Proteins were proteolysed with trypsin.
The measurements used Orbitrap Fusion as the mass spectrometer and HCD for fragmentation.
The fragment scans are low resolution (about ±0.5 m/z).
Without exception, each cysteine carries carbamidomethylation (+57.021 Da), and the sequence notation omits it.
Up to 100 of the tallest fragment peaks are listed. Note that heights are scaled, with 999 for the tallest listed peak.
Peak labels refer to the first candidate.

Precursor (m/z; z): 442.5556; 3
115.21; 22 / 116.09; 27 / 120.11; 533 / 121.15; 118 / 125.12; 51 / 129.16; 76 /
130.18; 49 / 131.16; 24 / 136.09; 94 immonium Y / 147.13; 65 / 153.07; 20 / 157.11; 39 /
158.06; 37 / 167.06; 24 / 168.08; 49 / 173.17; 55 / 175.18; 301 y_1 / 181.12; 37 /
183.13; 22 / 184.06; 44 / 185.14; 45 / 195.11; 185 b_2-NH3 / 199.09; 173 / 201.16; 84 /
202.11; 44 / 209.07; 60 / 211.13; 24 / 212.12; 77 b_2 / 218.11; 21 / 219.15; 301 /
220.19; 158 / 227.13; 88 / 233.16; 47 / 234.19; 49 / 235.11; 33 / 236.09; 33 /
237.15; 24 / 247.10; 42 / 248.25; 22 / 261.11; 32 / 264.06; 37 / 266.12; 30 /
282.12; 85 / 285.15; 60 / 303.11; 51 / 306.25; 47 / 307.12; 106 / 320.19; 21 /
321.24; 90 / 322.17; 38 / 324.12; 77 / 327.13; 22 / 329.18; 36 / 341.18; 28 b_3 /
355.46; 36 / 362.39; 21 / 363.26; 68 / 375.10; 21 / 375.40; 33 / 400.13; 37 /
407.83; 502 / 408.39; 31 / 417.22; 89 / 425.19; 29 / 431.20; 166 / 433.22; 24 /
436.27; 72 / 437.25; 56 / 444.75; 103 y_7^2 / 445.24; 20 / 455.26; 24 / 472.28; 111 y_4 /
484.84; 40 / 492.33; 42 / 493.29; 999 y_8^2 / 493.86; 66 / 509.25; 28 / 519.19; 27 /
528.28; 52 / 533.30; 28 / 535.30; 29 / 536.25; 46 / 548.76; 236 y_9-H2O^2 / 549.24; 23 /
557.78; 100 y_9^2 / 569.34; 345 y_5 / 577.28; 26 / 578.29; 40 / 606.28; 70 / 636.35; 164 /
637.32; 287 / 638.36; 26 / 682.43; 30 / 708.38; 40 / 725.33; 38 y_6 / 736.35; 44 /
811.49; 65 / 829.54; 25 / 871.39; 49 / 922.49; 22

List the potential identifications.
NPEPYRPPAER
Match confidence: 0.99

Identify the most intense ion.
It is y_8^2 at m/z 493.29: the last 8 residues (PYRPPAER), charge 2+.

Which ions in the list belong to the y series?
y1, y4, y5, y6, y7, y8 and y9.

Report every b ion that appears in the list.
b2 and b3.